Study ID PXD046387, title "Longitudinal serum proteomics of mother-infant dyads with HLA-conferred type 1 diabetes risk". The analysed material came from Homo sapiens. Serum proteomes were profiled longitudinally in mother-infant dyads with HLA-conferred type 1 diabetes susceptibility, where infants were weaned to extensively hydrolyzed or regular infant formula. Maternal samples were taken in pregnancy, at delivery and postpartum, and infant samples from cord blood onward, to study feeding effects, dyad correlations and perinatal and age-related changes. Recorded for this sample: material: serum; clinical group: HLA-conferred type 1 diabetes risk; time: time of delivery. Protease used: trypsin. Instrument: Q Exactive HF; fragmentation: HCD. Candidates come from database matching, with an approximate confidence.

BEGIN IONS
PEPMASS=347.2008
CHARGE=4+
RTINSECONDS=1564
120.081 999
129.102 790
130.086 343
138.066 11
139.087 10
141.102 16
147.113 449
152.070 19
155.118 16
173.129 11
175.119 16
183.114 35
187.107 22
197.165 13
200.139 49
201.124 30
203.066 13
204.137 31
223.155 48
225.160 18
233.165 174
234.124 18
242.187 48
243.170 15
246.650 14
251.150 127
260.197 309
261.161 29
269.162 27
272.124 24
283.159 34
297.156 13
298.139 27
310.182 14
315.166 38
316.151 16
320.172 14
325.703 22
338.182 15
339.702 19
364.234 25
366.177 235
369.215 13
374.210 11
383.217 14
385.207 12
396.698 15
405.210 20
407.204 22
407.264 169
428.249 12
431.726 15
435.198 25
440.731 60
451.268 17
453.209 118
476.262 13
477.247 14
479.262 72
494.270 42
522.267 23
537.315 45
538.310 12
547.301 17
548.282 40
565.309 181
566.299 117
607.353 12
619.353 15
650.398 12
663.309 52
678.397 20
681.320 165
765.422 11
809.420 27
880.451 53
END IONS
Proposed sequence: AKDLHLSDVFLK (99%)
Modified residues: none; Chemical formula: C64H104N16O18; Precursor error: +1.9 ppm; Explained intensity: 86%; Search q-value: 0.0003; Protein match: Complement component C6 (C6, P13671); Order taken from the database: A1-K2
Peaks accounted for:
imm F: 120.081
y1-H2O: 129.102
y1: 147.113
y1-NH3: 130.086
y2: 260.197
internal-DLH: 366.177
b5: 565.309
internal-FL-CO: 233.165
y3: 407.264
internal-LH: 251.150
internal-HLSD: 453.209
internal-DLHL: 479.262
b8++: 440.731
b8: 880.451
b2: 200.139
y2-H2O: 242.187
internal-LH-CO: 223.155
a5: 537.315
internal-KDLH: 494.270
b5-NH3: 548.282
b3: 315.166
b2-NH3: 183.114
b5++: 283.159
y3++: 204.137
internal-LS: 201.124
internal-FL: 261.161
b3-NH3: 298.139
internal-LHL: 364.234
b6: 678.397
b6++: 339.702
b5-H2O: 547.301
internal-LHLS: 451.268
internal-LSD: 316.151
b8-H2O++: 431.726
y2-NH3: 243.170
internal-HLS: 338.182
internal-HLS-H2O: 320.172
b7++: 383.217
b3-H2O: 297.156
internal-SD: 203.066
b4: 428.249
a6: 650.398
b7-H2O++: 374.210
b7: 765.422
internal-LS-CO: 173.129